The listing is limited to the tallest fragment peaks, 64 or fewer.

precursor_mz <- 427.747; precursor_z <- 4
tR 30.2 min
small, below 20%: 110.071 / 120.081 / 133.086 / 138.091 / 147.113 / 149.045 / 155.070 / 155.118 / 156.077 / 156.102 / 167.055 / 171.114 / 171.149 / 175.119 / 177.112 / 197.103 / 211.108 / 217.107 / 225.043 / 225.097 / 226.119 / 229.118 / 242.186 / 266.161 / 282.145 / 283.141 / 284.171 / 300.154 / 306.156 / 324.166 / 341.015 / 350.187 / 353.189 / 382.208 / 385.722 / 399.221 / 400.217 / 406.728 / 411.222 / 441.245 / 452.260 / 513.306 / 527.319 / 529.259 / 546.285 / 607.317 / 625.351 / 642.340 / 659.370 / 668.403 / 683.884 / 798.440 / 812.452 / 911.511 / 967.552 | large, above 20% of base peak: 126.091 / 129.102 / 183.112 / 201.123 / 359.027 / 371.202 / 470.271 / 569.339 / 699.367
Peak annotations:
110.071	imm H
126.091	imm K(ac)-NH3
129.102	y1-H2O
147.113	y1
201.123	a2
211.108	b2-H2O
229.118	b2
266.161	y2-H2O
284.171	y2
306.156	internal VSH-H2O
324.166	internal VSH
353.189	y3-H2O
371.202	y3
399.221	b4
400.217	internal GDKV
452.260	y4-H2O
470.271	y4
527.319	internal KVEK[Acetyl]
569.339	y5
642.340	b6
668.403	y6
683.884	y12(2+)
967.552	y8
Putative IDs:
1. EVLGDKVEK[Acetyl]VVVSHK (85%)
Modifications: acetylation on K9
Molecular formula: C76H130N20O24
Monoisotopic mass: 1706.9567 Da
Bonds covered: 11 of 14
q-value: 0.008
Neutral mass: 1706.959 Da
Residues whose order the peaks leave open: E1-V2, D5-K6, E8-K9

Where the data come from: The enzyme used for digestion was trypsin. Run on Q Exactive, fragmented with HCD.